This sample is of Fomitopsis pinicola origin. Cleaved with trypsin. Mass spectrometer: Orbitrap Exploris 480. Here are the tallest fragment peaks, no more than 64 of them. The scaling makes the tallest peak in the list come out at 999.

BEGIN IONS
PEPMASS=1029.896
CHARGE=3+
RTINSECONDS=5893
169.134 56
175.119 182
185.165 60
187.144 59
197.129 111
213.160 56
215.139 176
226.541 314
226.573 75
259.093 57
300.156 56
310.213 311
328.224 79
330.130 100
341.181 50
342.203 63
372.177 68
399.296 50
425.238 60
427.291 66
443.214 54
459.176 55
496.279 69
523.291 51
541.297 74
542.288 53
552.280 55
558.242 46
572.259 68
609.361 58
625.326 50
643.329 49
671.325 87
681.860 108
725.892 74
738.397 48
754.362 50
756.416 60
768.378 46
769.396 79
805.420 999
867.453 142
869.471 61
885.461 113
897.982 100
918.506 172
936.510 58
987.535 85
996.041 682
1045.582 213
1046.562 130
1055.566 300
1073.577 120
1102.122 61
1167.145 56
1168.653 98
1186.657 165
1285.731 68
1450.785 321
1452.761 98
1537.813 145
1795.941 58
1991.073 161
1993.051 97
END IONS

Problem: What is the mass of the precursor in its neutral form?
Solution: 3086.666 Da, from (m/z − 1.00728) × 3.

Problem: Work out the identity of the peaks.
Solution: y7 (805.420), y19²⁺ (996.041), y13 (1450.785), b3-H2O (310.213), y9 (1055.566), y20²⁺ (1045.582), y1 (175.119), b2 (215.139), y8 (918.506), y19 (1991.073), y14 (1537.813), b8-H2O (867.453), b8 (885.461), b2-H2O (197.129), internal EAE (330.130), y17²⁺ (897.982), y10 (1168.653), y19-NH3²⁺ (987.535), b3 (328.224), y13²⁺ (725.892), internal PVGSLS (541.297), internal EEI (372.177), b4 (427.291), internal IVE (342.203), y16²⁺ (869.471), y21²⁺ (1102.122), internal IV-CO (185.165), b7 (756.416), a2 (187.144), b6-H2O (609.361), internal EE (259.093), internal IV (213.160), internal VEA (300.156), internal EAEE (459.176), y4 (552.280), internal AEEI (443.214), internal PVGS (341.181), a4 (399.296), b7-H2O (738.397)

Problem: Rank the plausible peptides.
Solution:
- LTIVEAEEIVPVGSLSPNAIHIPGVYVDR, probability 99%

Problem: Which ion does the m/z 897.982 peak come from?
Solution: Identity of m/z 897.982: y17²⁺ - the last 17 residues (GSLSPNAIHIPGVYVDR), charge 2+.

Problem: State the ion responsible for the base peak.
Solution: The identity of the m/z 805.420 peak is y7: the last 7 residues (PGVYVDR), charge 1+.